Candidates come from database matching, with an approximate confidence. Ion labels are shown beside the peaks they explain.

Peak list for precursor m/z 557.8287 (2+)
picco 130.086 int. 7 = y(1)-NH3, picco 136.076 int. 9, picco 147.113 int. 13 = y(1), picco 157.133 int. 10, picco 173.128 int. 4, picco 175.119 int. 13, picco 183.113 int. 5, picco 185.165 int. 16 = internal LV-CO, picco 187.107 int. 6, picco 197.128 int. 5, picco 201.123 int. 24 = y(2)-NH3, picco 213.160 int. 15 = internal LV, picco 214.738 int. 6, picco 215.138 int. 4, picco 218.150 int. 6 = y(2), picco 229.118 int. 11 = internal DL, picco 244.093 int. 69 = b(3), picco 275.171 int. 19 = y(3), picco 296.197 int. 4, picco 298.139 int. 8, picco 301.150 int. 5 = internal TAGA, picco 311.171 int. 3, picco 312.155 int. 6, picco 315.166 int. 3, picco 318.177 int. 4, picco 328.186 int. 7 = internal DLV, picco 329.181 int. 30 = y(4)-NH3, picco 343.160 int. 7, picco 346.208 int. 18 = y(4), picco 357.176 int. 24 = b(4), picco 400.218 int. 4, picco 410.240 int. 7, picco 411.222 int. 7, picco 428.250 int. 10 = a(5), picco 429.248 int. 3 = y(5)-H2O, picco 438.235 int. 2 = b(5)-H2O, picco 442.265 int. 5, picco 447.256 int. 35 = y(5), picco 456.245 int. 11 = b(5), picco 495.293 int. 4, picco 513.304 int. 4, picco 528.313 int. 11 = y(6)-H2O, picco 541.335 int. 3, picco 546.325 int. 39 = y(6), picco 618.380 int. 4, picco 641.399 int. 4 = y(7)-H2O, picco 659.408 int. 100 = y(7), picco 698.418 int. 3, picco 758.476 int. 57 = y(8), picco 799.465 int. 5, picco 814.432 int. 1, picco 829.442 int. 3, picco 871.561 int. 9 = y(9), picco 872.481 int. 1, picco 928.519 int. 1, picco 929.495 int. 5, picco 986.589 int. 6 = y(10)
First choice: GADLVIVTAGAK
Confidence: almost certain, 99%
Other candidates: nothing close
Modified residues: none; Mass error: +3.1 ppm; Share of listed intensity explained: 78%; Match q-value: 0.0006; Neutral mass: 1113.643 Da; Order not shown by the fragments: G1-A2

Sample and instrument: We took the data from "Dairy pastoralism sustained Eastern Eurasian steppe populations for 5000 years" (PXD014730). The sample: organism: Homo sapiens (ancient); material: dental calculus; extract: demineralized, SP3 protein extraction. The proteins were cleaved with trypsin. The mass spectrometer was Q Exactive.